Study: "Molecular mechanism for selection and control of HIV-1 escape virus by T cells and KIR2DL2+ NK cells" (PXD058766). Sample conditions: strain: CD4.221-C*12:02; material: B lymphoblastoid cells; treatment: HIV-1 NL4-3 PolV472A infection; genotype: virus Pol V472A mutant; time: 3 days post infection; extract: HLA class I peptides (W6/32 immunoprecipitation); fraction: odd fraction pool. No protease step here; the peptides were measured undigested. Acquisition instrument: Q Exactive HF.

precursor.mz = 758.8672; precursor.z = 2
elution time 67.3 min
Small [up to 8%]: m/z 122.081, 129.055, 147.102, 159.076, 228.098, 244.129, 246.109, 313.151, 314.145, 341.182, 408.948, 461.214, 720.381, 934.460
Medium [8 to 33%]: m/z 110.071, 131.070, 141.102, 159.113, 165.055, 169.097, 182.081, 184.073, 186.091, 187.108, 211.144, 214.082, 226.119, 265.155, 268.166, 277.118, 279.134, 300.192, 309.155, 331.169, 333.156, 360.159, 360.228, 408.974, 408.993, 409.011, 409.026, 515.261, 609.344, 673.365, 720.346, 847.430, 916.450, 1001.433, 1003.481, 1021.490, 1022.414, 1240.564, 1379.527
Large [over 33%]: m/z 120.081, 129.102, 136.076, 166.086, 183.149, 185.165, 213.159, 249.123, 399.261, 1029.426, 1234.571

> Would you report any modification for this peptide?
No, none.

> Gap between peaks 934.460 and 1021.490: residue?
The gap equals 87.030 and corresponds to serine (S), which has a residue mass of 87.032.

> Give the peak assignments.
{"120.081": "F immonium", "166.086": "y(1)", "185.165": "a(2)", "213.159": "b(2)", "226.119": "internal-GSV-H2O", "244.129": "internal-GSV", "265.155": "y(2)", "314.145": "internal-GQQ", "333.156": "internal-FGQ", "360.228": "b(3)", "461.214": "internal-FGQQ", "673.365": "b(6)", "847.430": "b(8)", "916.450": "b(9)-H2O", "934.460": "b(9)", "1003.481": "b(10)-H2O", "1021.490": "b(10)", "1234.571": "b(13)-H2O"}

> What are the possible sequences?
IVFGQQSSSSSGSVF
Certainty: 99%